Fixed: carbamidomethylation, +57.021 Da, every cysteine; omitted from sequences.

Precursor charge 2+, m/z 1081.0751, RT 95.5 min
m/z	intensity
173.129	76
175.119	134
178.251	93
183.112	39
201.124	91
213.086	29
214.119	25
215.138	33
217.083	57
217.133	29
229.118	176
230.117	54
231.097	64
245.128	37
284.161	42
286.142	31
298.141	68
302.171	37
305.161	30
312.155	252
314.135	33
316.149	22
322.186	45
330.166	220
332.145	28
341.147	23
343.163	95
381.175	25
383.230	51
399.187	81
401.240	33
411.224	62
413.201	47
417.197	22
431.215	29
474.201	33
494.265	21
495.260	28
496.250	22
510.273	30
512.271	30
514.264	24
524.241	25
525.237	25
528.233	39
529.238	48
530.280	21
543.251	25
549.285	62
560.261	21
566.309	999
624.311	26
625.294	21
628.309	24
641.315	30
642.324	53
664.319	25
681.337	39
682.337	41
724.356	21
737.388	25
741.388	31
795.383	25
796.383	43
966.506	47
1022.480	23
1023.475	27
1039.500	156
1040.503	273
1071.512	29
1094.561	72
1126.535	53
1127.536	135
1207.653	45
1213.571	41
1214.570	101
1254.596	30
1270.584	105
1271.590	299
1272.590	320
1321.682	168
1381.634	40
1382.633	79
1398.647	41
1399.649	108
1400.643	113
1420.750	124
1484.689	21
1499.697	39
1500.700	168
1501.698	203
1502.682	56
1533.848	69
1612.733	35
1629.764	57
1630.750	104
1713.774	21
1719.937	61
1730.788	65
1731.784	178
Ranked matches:
1) VNEVWLVNLQTQQVTAYR [90%]
Mods: none; Precursor mass error: +1.3 ppm; Intensity explained: 13%; Bonds covered: 12 of 17; Protein: Putative restriction endonuclease domain-containing protein (Moth_0763, Q2RKF8); Residues the ladder does not order: V1-N2, T11-Q12, Q13-V14, T15-Y17
Fragment annotation: 175.119 y1; 214.119 b2; 343.163 b3; 510.273 y4; 628.309 b5; 724.356 b6-NH3; 737.388 y6; 741.388 b6; 966.506 y8; 1094.561 y9; 1207.653 y10; 1321.682 y11; 1420.750 y12; 1533.848 y13; 1719.937 y14
Further peaks fit a co-eluting peptide: IDTVTETQGSSPFNDPFFR (2+), giving 229.118 b2; 322.186 y2; 330.166 b3; 530.280 b5; 566.309 y4; 681.337 y5; 795.383 y6; 1039.500 y8; 1126.535 y9; 1213.571 y10; 1270.584 y11; 1398.647 y12; 1499.697 y13

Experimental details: Organism: Moorella thermoacetica ATCC 39073. Recorded for this sample: strain: ATCC 39073. Proteins were proteolysed with trypsin. Instrument used: Orbitrap Fusion Lumos. Fragmentation used: HCD.